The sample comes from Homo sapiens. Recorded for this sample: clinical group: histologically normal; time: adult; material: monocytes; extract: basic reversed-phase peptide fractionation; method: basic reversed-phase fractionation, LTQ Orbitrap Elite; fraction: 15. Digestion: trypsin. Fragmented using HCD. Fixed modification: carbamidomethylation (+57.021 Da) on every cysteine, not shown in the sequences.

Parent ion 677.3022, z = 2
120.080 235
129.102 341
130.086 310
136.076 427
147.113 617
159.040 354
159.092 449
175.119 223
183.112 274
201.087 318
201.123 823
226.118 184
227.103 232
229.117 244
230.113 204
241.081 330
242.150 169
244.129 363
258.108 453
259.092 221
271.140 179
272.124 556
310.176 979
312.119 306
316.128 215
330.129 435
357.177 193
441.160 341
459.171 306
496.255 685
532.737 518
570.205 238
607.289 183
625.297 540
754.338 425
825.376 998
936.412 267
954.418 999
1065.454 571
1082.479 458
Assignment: [+43.0058]-N[+0.9840]LQEAEEWYK
Probability: 99%
Next best: none
Mods: carbamylation on the N-terminus and deamidation on N1
Chemical formula: C60H84N14O22
Error: +1.0 ppm
Intensity explained: 80%
Backbone bonds with an ion: 9 of 9
Neutral mass: 1352.590 Da
Residues whose order the peaks leave open: none
Peak identities: 129.102 [y1-18] | 130.086 [y1-17] | 136.076 [Imm-Y] | 147.113 [y1] | 159.040 [b1] | 159.092 [Imm-W] | 201.087 [internal EA] | 230.113 [internal QE-28] | 241.081 [internal EE-18] | 242.150 [internal LQ] | 244.129 [a2] | 258.108 [internal QE] | 259.092 [internal EE] | 272.124 [b2] | 310.176 [y2] | 312.119 [internal EAE-18] | 316.128 [internal EW] | 330.129 [internal EAE] | 459.171 [internal EAEE] | 496.255 [y3] | 532.737 [y8-18^2] | 607.289 [y4-18] | 625.297 [y4] | 754.338 [y5] | 825.376 [y6] | 936.412 [y7-18] | 954.418 [y7] | 1065.454 [y8-17] | 1082.479 [y8]